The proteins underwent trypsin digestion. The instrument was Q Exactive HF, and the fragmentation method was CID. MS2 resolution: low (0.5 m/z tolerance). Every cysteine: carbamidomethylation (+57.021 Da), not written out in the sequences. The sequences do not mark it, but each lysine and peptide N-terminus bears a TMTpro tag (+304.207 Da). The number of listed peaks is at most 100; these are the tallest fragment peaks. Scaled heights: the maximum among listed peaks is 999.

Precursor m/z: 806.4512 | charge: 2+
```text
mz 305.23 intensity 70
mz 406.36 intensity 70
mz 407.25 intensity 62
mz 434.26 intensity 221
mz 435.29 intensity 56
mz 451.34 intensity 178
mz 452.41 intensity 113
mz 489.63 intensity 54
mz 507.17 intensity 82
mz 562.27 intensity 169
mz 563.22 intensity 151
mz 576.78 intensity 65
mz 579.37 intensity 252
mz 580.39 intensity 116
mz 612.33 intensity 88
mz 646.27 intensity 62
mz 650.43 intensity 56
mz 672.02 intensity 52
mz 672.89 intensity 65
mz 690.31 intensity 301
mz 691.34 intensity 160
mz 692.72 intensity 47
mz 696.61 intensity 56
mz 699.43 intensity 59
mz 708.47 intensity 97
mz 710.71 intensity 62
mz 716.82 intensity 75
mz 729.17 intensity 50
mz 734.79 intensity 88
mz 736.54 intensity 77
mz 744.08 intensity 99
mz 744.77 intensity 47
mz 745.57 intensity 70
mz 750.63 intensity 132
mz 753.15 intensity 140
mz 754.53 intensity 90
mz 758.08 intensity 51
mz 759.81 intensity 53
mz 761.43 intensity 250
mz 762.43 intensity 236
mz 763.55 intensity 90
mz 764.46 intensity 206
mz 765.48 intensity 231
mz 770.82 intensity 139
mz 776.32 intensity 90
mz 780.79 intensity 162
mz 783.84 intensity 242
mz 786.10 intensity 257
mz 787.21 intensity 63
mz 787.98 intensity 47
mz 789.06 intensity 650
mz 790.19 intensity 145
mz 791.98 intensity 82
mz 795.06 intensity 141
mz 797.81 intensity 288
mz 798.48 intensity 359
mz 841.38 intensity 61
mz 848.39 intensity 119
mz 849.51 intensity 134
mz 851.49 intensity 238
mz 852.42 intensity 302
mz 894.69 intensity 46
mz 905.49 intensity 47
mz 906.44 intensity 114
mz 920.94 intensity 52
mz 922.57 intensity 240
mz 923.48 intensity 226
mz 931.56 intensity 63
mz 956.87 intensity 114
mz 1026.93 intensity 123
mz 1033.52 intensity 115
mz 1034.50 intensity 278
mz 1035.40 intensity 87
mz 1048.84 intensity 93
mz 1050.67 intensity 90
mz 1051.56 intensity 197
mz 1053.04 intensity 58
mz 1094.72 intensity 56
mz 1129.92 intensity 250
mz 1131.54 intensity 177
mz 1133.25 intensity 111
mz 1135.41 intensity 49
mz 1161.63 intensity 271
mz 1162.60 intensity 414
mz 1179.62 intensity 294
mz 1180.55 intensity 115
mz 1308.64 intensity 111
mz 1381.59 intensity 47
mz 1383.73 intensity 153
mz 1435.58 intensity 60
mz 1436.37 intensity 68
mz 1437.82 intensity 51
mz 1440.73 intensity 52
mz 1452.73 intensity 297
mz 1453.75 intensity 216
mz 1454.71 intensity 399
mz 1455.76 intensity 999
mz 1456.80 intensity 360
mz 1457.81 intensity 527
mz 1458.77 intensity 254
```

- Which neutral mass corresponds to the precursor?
  The calculation (m/z − 1.00728) × 2 returns 1610.888 Da.

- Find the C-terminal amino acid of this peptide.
  The residue is lysine (K).

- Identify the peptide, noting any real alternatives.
  EQQASGQQK
How sure: 99%

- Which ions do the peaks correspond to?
  406.36: a(1), 434.26: b(1), 435.29: b(1) isotope, 451.34: y(1), 562.27: b(2), 579.37: y(2), 580.39: y(2) isotope, 690.31: b(3), 691.34: b(3) isotope, 761.43: b(4), 764.46: y(4), 848.39: b(5), 851.49: y(5), 922.57: y(6), 1033.52: b(7), 1050.67: y(7), 1161.63: b(8)

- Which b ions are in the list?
  b1, b2, b3, b4, b5, b7 and b8.

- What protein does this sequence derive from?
  DNA-binding protein SMUBP-2 (IGHMBP2, P38935), residues 852 to 860.